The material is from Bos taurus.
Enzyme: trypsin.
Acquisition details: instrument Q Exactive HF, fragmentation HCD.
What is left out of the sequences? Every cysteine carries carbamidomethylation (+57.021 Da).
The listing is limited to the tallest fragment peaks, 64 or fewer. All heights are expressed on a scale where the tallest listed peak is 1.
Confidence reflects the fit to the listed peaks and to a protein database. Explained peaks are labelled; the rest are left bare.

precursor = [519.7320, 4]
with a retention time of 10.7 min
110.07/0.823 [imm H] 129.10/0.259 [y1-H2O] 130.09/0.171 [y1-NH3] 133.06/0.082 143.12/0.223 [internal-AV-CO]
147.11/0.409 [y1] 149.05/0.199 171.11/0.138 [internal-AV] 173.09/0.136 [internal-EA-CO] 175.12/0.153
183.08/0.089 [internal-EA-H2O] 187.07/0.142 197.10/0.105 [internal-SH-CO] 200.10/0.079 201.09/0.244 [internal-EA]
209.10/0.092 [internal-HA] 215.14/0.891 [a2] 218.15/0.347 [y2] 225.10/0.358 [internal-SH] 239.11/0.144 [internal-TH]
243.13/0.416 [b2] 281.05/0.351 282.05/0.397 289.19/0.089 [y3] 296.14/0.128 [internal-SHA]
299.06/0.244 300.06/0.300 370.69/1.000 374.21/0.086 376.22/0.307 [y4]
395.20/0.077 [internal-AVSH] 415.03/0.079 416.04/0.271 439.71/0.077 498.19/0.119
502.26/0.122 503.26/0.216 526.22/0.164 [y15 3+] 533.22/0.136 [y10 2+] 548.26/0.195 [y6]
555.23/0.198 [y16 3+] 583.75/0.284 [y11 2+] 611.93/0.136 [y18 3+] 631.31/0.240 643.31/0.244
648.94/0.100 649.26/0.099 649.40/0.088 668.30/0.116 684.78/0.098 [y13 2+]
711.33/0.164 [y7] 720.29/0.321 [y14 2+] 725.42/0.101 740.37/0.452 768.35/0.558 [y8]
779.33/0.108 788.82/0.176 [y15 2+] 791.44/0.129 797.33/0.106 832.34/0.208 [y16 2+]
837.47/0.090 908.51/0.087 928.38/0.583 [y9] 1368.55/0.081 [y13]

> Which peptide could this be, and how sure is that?
LEAVSHASDTHCGYGDSAAK (0.99)

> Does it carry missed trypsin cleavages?
No, none.

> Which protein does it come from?
Adenylyl cyclase-associated protein 1 (CAP1, Q3SYV4), residues 18 to 37.

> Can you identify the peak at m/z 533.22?
Ion: y10 2+. m/z: 533.22. Corresponds to the last 10 residues (HCGYGDSAAK), charge 2+.

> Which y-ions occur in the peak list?
y1, y2, y3, y4, y6, y7, y8, y9, y10, y11, y13, y14, y15, y16 and y18.